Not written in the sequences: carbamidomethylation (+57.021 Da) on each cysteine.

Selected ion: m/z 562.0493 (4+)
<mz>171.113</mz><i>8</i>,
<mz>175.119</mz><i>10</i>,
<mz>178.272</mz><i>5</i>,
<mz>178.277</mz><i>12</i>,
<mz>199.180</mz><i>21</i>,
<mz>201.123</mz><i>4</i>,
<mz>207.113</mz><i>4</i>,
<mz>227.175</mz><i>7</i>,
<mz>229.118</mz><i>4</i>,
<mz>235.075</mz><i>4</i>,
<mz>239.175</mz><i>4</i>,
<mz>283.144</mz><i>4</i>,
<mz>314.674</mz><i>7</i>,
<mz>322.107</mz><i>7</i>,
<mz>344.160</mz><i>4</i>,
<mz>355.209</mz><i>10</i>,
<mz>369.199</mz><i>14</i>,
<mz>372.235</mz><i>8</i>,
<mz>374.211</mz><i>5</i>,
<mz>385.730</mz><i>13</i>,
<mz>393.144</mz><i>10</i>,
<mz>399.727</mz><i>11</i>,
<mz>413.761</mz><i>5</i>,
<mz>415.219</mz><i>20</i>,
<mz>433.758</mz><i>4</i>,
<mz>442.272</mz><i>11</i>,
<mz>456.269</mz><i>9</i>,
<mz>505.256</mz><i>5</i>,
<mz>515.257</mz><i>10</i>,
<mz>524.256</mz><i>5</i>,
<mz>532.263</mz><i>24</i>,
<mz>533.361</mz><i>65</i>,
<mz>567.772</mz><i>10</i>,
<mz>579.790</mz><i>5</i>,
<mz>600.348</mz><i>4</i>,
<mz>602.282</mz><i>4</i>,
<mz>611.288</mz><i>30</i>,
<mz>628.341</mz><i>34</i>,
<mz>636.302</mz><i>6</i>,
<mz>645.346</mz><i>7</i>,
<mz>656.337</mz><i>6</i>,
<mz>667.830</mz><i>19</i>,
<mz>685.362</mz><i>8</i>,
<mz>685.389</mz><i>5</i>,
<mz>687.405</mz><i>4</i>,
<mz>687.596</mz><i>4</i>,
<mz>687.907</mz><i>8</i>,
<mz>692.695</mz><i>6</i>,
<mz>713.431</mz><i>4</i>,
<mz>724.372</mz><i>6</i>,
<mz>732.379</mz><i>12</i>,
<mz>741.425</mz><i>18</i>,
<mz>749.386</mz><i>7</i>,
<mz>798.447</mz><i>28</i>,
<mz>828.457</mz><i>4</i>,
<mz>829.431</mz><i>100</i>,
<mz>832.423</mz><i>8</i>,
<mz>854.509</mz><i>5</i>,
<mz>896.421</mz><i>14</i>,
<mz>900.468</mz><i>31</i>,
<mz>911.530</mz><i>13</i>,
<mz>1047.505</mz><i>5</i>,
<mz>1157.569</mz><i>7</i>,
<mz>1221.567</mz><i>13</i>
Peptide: DRGIIDKIISSM(+15.99)APSIYGHR
Chance of being right: 99%
Modified residues: oxidation on M12
Calculated monoisotopic mass: 2244.1685 Da
Precursor error: -0.2 ppm
Intensity explained: 58%
Bonds covered: 12 of 19
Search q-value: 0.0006
From protein: DNA replication licensing factor MCM2 (MCM2, P29469)
Neutral mass: 2244.168 Da
Peak labels: 171.113 = internal-GI, 175.119 = y1, 199.180 = internal-II-CO, 201.123 = internal-IS, 227.175 = internal-II, 229.118 = internal-ID, 235.075 = internal-SM(+15.99), 322.107 = internal-SSM(+15.99), 369.199 = y3, 393.144 = internal-SSM(+15.99)A, 399.727 = b7^2, 415.219 = y7^2, 456.269 = b8^2, 524.256 = y9^2, 532.263 = y4, 567.772 = y10^2, 602.282 = y11-H2O^2, 611.288 = y11^2, 645.346 = y5, 667.830 = y12^2, 724.372 = y13^2, 732.379 = y6, 798.447 = b7, 829.431 = y7, 900.468 = y8, 911.530 = b8, 1047.505 = y9, 1157.569 = y11-CH4SO, 1221.567 = y11

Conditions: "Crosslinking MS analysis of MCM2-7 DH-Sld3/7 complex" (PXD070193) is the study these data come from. Species of origin: Saccharomyces cerevisiae. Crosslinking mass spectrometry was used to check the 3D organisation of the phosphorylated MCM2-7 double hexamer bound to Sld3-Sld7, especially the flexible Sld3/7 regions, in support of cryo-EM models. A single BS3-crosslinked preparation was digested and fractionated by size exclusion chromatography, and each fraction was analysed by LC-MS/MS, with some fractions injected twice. Experimental condition: run type: fraction series; material: purified MCM2-7 double hexamer-Sld3/Sld7 protein complex; treatment: BS3 crosslinking; dose: 5 mM BS3; extract: tryptic peptides, size exclusion enriched crosslinked peptides; fraction: SEC fraction 10. The sample was digested using trypsin. Note that the instrument was Orbitrap Fusion Lumos.